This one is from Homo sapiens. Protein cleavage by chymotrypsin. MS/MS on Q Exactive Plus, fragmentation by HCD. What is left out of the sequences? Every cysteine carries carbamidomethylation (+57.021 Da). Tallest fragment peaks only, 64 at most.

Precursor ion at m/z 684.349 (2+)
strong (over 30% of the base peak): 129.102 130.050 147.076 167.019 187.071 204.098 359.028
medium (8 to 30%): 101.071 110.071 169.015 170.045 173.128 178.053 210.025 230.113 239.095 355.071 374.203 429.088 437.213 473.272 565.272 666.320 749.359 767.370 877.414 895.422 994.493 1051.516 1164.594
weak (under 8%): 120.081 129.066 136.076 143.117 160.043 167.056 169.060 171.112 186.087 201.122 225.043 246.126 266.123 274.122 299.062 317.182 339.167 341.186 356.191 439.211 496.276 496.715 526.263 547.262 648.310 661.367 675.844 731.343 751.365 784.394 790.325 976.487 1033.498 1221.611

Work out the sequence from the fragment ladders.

Precursor neutral mass is 1366.683 Da (m/z 684.349, charge state 2+).

For the y series, read from the C-terminus and start from water plus a proton (19.018):
y1 147.076: +128.058 = Q
y2 204.098: +57.022 = G
y3 317.182: +113.084 = L/I
y4 374.203: +57.021 = G
y5 473.272: +99.069 = V
Remainder from the last y ion to MH+: 894.42 = residues not identified by this step

From a start of one proton (1.007), the b ions read from the N-terminal end:
b? 437.213: +436.206 = residues not identified by this step
b? 565.272: +128.059 = Q
b? 666.320: +101.048 = T
b? 767.370: +101.050 = T
b? 895.422: +128.052 = Q
b? 994.493: +99.071 = V
b? 1051.516: +57.023 = G
b? 1164.594: +113.078 = L/I
b? 1221.611: +57.017 = G
Interval from the last b ion to the full peptide (MH+ less H2O): 128.07 = Q

These steps get as far as <436.206>QTTQVGLGQ, leaving the gaps open. Read L as L or I.

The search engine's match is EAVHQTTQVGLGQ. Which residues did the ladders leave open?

- EAVH: calculated 436.207, observed 436.206
The whole peptide comes to 1366.684 Da, against 1366.683 measured.

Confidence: near certain
Peak labels: y1 (147.076), y2 (204.098), y3 (317.182), y4 (374.203), y5 (473.272), b4 (437.213), b5 (565.272), b6 (666.320), b7 (767.370), b8 (895.422), b9 (994.493), b10 (1051.516), b10²⁺ (526.263), b11 (1164.594), b12 (1221.611), y1-H2O (129.066), y1-NH3 (130.050), y2-H2O (186.087), y2-NH3 (187.071), y4-H2O (356.191), b5-H2O (547.262), b6-H2O (648.310), b7-H2O (749.359), b8-H2O (877.414), b8-H2O²⁺ (439.211), b9-H2O (976.487), b10-H2O (1033.498), int AV-CO (143.117), int AV (171.112), int QT (230.113), int HQ (266.123), Q immonium (101.071), H immonium (110.071)